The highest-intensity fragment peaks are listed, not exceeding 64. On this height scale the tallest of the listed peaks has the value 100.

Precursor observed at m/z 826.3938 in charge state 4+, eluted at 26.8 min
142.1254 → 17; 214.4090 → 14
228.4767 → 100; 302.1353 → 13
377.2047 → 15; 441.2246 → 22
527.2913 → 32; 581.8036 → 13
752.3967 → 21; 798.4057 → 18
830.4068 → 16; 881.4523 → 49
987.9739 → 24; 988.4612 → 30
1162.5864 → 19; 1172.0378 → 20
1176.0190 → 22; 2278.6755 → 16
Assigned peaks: y6 at 798.4057, y10++ at 581.8036, y15++ at 830.4068, y18++ at 987.9739, y22++ at 1176.0190, b5 at 527.2913, b8 at 752.3967, b9 at 881.4523, b9++ at 441.2246, internal EAT at 302.1353
Hits: {"ARVAEPGAEATSSTGEESGSEHPPAVPM[Oxidation]HNKR": "90%"}
Theoretical neutral mass: 3301.5382 Da
Mass error: +2.4 ppm
Matched intensity: 50%
Bond coverage: 8 of 31
Protein: Ribosomal RNA processing protein 1 homolog B (RRP1B, Q14684)
Location: 441-472
Precursor neutral mass: 3301.546 Da
Residues the ladder does not order: A1-E5, P6-A8, T11-T14, G15-E17, S18-H22, P23-V26, P27-R32

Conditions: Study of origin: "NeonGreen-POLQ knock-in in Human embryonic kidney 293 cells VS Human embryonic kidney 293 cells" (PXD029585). Sample from Homo sapiens. Sample details: strain: HEK-293T; material: nuclear extract; extract: mNeonGreen-Trap immunoprecipitation. Protease used: trypsin. Precursors were fragmented using HCD; instrument: Orbitrap Exploris 480.